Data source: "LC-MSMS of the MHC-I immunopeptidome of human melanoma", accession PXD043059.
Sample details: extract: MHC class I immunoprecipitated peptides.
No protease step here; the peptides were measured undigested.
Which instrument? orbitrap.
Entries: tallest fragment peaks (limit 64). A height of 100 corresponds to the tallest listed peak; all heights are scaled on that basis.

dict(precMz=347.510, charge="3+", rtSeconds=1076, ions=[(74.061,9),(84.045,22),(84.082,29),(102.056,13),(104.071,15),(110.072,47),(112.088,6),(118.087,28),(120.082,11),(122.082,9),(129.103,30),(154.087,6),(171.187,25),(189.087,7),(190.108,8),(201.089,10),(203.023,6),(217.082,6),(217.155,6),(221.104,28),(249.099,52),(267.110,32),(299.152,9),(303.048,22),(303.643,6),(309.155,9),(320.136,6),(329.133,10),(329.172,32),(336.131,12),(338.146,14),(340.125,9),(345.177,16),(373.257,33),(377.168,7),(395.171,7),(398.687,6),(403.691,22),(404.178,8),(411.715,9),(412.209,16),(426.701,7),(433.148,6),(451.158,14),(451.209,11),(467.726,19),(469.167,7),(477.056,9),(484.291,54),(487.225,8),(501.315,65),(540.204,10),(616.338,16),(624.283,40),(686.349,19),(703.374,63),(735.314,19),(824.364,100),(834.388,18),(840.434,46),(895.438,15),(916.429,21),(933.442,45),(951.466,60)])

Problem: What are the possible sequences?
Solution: AEHSDQRVV 99%

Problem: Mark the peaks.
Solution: b7 824.36, y4 501.32, y6 703.37, y8-H2O 951.47, y4-NH3 484.29, int(EH-H2O) 249.10, imm. H 110.07, y7 840.43, y3 373.26, int(EH) 267.11, y1 118.09, imm. E-H2O 84.05, y6-NH3 686.35, y7-NH3++ 412.21, y5 616.34, b3 338.15, imm. E 102.06, b5 540.20, b2 201.09, int(HSD) 340.13, y7-H2O++ 411.72, int(SDQR) 487.23, b7-NH3++ 404.18, int(EHSD) 469.17, imm. R-NH3 112.09, b3-H2O 320.14, y2 217.16

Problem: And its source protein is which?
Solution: Proprotein convertase subtilisin/kexin type 6 (PCSK6, P29122), residues 529 to 537.

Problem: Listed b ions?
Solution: b2, b3, b5 and b7.

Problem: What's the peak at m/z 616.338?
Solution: Identity of m/z 616.338: y5 - the last 5 residues (DQRVV), charge 1+.